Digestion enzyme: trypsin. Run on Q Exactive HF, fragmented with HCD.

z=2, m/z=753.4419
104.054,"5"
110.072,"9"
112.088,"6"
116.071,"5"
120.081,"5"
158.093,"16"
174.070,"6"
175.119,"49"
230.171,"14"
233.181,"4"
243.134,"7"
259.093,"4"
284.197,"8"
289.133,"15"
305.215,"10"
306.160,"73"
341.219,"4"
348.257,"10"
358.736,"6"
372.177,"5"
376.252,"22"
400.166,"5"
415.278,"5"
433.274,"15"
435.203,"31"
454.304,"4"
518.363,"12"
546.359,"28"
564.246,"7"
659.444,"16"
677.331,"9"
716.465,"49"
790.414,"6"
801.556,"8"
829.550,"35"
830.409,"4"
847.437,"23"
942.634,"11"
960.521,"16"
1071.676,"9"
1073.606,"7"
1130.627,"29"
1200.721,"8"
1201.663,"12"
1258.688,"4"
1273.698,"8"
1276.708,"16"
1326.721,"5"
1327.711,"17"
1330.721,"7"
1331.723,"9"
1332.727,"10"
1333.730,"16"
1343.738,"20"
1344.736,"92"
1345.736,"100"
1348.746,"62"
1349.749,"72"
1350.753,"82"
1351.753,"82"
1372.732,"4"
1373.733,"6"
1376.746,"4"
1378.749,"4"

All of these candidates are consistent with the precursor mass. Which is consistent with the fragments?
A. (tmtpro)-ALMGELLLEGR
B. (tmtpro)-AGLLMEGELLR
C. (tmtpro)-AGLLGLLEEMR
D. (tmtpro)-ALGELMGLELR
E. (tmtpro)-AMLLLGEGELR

Chosen: C ((tmtpro)-AGLLGLLEEMR).

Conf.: 99%
What each peak is: 306.160: y2, 716.465: b5, 175.119: y1, 829.550: b6, 435.203: y3, 1130.627: y10, 546.359: b3, 847.437: y7, 376.252: b1, 659.444: b4, 158.093: y1-NH3, 960.521: y8, 433.274: b2, 289.133: y2-NH3, 518.363: a3, 942.634: b7, 305.215: whole tag, 348.257: a1, 1071.676: b8, 677.331: y5, 801.556: a6, 284.197: int. GLL, 1200.721: b9, 1073.606: y9, 243.134: int. LE, 564.246: y4, 112.088: Imm-R-NH3, 790.414: y6, 104.054: Imm-M, 372.177: int. LEE, 259.093: int. EE, 830.409: y7-NH3, 341.219: int. GLLG